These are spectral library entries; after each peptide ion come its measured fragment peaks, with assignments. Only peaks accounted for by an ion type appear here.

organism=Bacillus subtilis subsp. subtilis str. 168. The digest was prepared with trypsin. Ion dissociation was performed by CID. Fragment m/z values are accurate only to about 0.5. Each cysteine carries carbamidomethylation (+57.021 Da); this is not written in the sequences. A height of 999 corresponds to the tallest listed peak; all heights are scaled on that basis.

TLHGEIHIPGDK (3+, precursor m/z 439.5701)
[
187.08 | 164 = a2
215.12 | 55 = b2
352.18 | 53 = b3
368.28 | 496 = y10^3
390.28 | 187 = y7^2
394.77 | 360 = b7^2
416.19 | 393 = y4
417.16 | 77 = y4 13C
451.34 | 124 = b8^2
483.33 | 204 = y9^2
529.32 | 57 = y5
538.25 | 60 = b5
539.26 | 22 = b5 13C
551.64 | 999 = y10^2
585.98 | 150 = b11^2
648.30 | 204 = y6-18
649.34 | 100 = y6-18 13C
788.46 | 59 = b7
]
Est. probability: 99%